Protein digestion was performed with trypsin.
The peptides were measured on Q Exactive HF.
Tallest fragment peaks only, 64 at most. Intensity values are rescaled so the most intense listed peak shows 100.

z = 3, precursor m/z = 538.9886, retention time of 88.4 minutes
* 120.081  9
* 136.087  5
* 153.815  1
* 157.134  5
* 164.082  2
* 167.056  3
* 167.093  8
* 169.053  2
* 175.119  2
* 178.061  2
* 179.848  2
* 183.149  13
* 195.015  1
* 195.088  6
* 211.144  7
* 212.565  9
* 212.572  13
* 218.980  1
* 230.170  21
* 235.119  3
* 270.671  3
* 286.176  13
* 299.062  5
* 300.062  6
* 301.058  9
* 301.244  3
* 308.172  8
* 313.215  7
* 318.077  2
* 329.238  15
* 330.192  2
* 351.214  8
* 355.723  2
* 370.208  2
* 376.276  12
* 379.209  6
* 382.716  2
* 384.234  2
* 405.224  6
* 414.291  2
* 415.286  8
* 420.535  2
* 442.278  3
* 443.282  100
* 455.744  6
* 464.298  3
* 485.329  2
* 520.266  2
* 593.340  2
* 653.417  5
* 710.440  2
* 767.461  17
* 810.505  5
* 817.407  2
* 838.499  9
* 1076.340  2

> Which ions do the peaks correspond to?
y3 +PLG 286.176, y6 +LGH 593.340, b1 +[+229.1629]-V 329.238, b2 +N 443.282, b4 +PL 653.417, b5 +G 710.440, b6 +G 767.461, b7 +A 838.499, y4-H2O 405.224, a1 301.244, a2 415.286, a7 810.505, int(GH-CO) 167.093, int(PL-CO) 183.149, int(GH) 195.088, int(PL) 211.144, int(HP) 235.119, int(LGH) 308.172, int(ALGH) 379.209, whole tag 230.170

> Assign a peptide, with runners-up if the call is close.
[+229.1629]-VNPLGGAIALGHPLG
Confidence: 0.99
Other contenders: nothing close

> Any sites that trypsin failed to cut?
None present.

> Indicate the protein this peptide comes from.
3-ketoacyl-CoA thiolase A, peroxisomal (Acaa1a, Q921H8), residues 366 to 380 (other genes whose proteins hold it: 1).